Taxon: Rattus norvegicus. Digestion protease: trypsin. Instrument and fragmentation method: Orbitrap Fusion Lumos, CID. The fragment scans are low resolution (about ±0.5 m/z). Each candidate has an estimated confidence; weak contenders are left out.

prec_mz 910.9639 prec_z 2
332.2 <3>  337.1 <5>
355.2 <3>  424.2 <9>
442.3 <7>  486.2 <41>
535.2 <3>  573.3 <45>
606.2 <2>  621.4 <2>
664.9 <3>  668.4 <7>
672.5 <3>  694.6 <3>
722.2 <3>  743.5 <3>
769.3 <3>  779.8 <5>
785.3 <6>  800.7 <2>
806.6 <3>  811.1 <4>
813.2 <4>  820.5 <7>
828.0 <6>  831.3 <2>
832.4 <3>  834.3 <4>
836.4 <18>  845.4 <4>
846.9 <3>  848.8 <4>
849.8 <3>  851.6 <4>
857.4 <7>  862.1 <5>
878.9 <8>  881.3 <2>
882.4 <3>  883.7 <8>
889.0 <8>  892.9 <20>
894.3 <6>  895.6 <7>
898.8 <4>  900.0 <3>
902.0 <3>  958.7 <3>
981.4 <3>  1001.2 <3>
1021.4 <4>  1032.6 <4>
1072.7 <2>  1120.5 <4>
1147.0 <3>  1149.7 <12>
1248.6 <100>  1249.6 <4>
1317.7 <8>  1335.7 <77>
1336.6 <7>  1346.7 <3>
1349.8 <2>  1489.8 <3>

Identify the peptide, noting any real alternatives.
1. (tmt)-ASFANEDGQVSPGSLL (0.99)

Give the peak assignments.
332.2 y_3 | 486.2 y_5 | 535.2 b_3 | 573.3 y_6 | 606.2 b_4 | 672.5 y_7 | 831.3 b_6-H2O | 832.4 b_6-NH3 | 902.0 p-H2O(2+) | 1021.4 b_8 | 1149.7 b_9 | 1248.6 b_10 | 1249.6 b_10+i | 1317.7 b_11-H2O | 1335.7 b_11 | 1336.6 b_11+i | 1489.8 b_13